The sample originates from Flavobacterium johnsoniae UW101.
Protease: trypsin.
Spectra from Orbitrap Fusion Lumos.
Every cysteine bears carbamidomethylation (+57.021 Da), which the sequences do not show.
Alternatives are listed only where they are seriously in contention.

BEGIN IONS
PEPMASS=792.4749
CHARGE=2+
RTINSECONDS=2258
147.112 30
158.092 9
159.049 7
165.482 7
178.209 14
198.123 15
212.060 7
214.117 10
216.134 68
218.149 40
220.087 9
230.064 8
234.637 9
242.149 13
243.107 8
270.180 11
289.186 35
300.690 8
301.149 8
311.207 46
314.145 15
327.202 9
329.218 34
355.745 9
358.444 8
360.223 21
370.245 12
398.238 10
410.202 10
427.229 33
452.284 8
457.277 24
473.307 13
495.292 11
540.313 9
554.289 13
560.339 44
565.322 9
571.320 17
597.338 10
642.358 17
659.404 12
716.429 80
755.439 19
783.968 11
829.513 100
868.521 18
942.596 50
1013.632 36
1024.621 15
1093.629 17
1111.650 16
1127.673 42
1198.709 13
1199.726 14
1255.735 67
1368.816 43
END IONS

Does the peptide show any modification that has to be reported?
No, none to report.

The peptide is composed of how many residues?
Number of residues: 17.

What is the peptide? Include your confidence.
SKLGANAILGVSLAAAK - very strong, 99%

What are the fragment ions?
147.112 is y1+, 218.149 is y2+, 289.186 is y3+, 360.223 is y4+, 473.307 is y5+, 560.339 is y6+, 659.404 is y7+, 716.429 is y8+, 829.513 is y9+, 942.596 is y10+, 1013.632 is y11+, 1127.673 is y12+, 1198.709 is y13+, 1255.735 is y14+, 1368.816 is y15+, 216.134 is b2+, 329.218 is b3+, 457.277 is b5+, 571.320 is b6+, 642.358 is b7+, 755.439 is b8+, 868.521 is b9+, 1024.621 is b11+, 1111.650 is b12+, 198.123 is b2-H2O+, 311.207 is b3-H2O+, 554.289 is b6-NH3+, 1093.629 is b12-H2O+, 783.968 is parent-NH3++, 214.117 is AAA internal, 242.149 is LGA internal, 243.107 is GAN internal, 270.180 is LGV internal, 314.145 is GANA internal, 327.202 is LAAA internal, 370.245 is KLGA internal

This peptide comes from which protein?
Enolase (eno, A5FN12), residues 103 to 119.

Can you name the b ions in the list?
b2, b3, b5, b6, b7, b8, b9, b11 and b12.